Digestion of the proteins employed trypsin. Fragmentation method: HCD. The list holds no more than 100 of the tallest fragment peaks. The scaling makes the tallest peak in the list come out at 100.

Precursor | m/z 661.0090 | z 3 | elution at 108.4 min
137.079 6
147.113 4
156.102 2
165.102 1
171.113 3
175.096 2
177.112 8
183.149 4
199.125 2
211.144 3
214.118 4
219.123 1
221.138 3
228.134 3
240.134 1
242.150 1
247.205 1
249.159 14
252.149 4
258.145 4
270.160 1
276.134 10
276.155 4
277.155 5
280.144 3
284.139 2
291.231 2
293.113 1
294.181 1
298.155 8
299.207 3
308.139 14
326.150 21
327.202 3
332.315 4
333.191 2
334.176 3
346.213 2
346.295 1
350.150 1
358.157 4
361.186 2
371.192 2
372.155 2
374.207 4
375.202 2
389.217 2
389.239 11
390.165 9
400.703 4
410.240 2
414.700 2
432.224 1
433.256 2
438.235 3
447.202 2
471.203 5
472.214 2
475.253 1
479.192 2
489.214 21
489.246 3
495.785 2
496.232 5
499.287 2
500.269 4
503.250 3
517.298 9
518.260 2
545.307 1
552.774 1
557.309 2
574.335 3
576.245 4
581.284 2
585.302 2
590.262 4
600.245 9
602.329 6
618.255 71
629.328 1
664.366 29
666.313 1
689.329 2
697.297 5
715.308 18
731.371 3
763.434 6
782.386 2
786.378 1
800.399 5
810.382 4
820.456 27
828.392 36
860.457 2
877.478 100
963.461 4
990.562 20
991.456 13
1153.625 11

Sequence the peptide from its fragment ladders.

The precursor ion at m/z 661.0090 carries charge 3+, so its neutral mass is 1980.005 Da.

The y series is read from the C-terminus and starts from water plus a proton (19.018):
y1 147.113: +128.095 = K
y2 276.155: +129.042 = E
y3 389.239: +113.084 = L/I
y4 517.298: +128.059 = Q
y5 664.366: +147.068 = F
y6 763.434: +99.068 = V
y7 820.456: +57.022 = G
y8 877.478: +57.022 = G
y9 990.562: +113.084 = L/I
y10 1153.625: +163.063 = Y
Interval from the last y ion to the full peptide (MH+): 827.39 = a gap that this step does not resolve

b ladder (N-terminus first), start = proton (1.007):
b(n) 326.150: +325.143 = a gap that this step does not resolve
b(n) 489.214: +163.064 = Y
b(n) 618.255: +129.041 = E
b(n) 715.308: +97.053 = P
b(n) 828.392: +113.084 = L/I
b(n) 991.456: +163.064 = Y

These steps get as far as <gap 325.143>YEPLYLGGVFQLEK, leaving the gaps open. I and L are not distinguished.

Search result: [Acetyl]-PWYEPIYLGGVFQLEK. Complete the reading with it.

The gap of 325.143 is [Acetyl]-PW, calculated 325.143.
Whole peptide: calculated 1980.003 Da, measured 1980.005.

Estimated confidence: 99%
Peak labels: 147.113 y_1, 171.113 int. LG, 183.149 int. PI-CO, 211.144 int. PI, 214.118 int. GGV, 228.134 int. LGG, 242.150 int. QL, 249.159 int. IY-CO, 258.145 y_2-H2O, 276.134 int. FQ, 276.155 y_2, 277.155 int. IY, 293.113 int. YE, 298.155 a_2, 308.139 b_2-H2O, 326.150 b_2, 327.202 int. LGGV, 334.176 int. YLG, 350.150 int. WY, 361.186 int. GGVF, 371.192 int. QLE, 372.155 int. YEP-H2O, 374.207 int. PIY, 375.202 int. VFQ, 389.217 int. FQL, 389.239 y_3, 390.165 int. YEP, 432.224 int. GVFQ, 471.203 b_3-H2O, 479.192 int. WYE, 489.214 b_3, 495.785 y_9 2+, 499.287 y_4-H2O, 500.269 y_4-NH3, 503.250 int. YEPI, 517.298 y_4, 518.260 int. FQLE, 576.245 int. WYEP, 590.262 a_4, 600.245 b_4-H2O, 618.255 b_4, 664.366 y_5, 697.297 b_5-H2O, 715.308 b_5, 763.434 y_6, 800.399 a_6, 810.382 b_6-H2O, 820.456 y_7, 828.392 b_6, 860.457 y_8-NH3, 877.478 y_8, 963.461 a_7, 990.562 y_9, 991.456 b_7, 1153.625 y_10